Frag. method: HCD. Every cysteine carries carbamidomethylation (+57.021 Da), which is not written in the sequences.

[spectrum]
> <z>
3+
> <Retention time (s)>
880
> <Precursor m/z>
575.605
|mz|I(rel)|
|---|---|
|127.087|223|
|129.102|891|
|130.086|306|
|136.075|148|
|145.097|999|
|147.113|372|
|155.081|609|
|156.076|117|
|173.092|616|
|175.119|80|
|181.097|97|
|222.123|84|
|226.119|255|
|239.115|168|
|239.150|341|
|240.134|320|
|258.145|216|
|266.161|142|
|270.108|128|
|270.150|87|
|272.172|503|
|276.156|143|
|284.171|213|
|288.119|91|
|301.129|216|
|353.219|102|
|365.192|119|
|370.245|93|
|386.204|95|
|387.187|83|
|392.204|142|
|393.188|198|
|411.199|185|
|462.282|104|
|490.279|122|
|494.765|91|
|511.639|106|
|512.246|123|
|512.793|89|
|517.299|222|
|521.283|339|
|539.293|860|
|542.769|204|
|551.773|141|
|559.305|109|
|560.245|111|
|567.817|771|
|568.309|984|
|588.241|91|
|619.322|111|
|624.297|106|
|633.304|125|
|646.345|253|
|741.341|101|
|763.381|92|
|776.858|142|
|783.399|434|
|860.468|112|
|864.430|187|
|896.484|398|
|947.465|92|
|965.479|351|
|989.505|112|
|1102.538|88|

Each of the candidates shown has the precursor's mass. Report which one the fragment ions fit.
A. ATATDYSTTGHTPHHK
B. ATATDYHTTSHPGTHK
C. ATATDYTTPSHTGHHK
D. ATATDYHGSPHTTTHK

B: ATATDYHTTSHPGTHK. Match counts for b and y ions: 9 for A, 13 for B, 8 for C and 9 for D.

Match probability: 99%
Fragment matches:
y1+: 147.113
y2+: 284.171
y5+: 539.293
y5++: 270.150
y7+: 763.381
y8+: 864.430
y9+: 965.479
y10+: 1102.538
y10++: 551.773
y11++: 633.304
y13++: 741.341
y14++: 776.858
b2+: 173.092
y1-H2O+: 129.102
y1-NH3+: 130.086
y2-H2O+: 266.161
y5-H2O+: 521.283
y9-H2O+: 947.465
y10-H2O++: 542.769
y11-H2O++: 624.297
b2-H2O+: 155.081
b3-H2O+: 226.119
a2+: 145.097
internal-HT: 239.115
internal-ATD-H2O: 270.108
internal-ATD: 288.119
internal-YH: 301.129
internal-HPGT: 393.188
Y immonium: 136.075